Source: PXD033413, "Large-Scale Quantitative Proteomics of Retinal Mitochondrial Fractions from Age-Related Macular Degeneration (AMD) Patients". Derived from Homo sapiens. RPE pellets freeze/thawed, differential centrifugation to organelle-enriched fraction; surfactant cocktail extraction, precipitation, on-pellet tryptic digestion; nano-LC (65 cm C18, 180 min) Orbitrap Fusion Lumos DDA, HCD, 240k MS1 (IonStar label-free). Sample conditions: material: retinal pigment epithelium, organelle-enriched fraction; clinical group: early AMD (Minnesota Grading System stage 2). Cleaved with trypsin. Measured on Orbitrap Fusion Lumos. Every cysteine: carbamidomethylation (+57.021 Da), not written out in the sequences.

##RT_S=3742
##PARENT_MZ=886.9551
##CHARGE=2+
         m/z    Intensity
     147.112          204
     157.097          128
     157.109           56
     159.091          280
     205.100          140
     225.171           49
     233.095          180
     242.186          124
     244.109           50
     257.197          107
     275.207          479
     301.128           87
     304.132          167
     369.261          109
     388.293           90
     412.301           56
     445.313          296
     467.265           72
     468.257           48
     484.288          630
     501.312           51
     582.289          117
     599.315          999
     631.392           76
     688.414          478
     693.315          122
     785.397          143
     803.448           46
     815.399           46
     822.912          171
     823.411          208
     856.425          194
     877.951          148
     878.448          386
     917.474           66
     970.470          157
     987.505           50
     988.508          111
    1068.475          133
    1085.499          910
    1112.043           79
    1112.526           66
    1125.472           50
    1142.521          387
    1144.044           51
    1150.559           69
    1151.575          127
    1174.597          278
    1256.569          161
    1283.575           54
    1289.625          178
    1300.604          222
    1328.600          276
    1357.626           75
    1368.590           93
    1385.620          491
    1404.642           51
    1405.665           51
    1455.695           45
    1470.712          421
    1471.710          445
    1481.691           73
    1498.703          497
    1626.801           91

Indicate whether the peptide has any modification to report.
No, there is none to report.

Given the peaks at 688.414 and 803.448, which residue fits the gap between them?
The gap is 115.034, which matches aspartate (D), residue mass 115.027.

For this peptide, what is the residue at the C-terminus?
Lysine, symbol K.

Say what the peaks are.
147.112 (y1 +K) | 275.207 (y2 +K) | 388.293 (y3 +L) | 445.313 (y4 +G) | 631.392 (y5 +W) | 688.414 (y6 +G) | 803.448 (y7 +D) | 917.474 (y8 +N) | 1174.597 (y10 +WA) | 1289.625 (y11 +D) | 1404.642 (y12 +D) | 369.261 (b3 +RIV) | 484.288 (b4 +D) | 599.315 (b5 +D) | 785.397 (b6 +W) | 856.425 (b7 +A) | 970.470 (b8 +N) | 1085.499 (b9 +D) | 1142.521 (b10 +G) | 1328.600 (b11 +W) | 1385.620 (b12 +G) | 693.315 (b12++) | 1498.703 (b13 +L) | 1626.801 (b14 +K) | 257.197 (y2-H2O) | 467.265 (b4-NH3) | 582.289 (b5-NH3) | 1068.475 (b9-NH3) | 1368.590 (b12-NH3) | 1481.691 (b13-NH3) | 1300.604 (a11) | 1357.626 (a12) | 1470.712 (a13) | 877.951 (parent-H2O++) | 878.448 (parent-NH3++) | 242.186 (internal-LK) | 244.109 (internal-GW) | 301.128 (internal-GWG) | 159.091 (imm. W) | 1471.710 (a13 M+1)

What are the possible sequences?
RIVDDWANDGWGLKK [firm]

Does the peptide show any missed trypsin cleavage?
2 skipped, after R1 and K14.

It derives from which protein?
Calnexin (CANX, P27824), residues 445 to 459.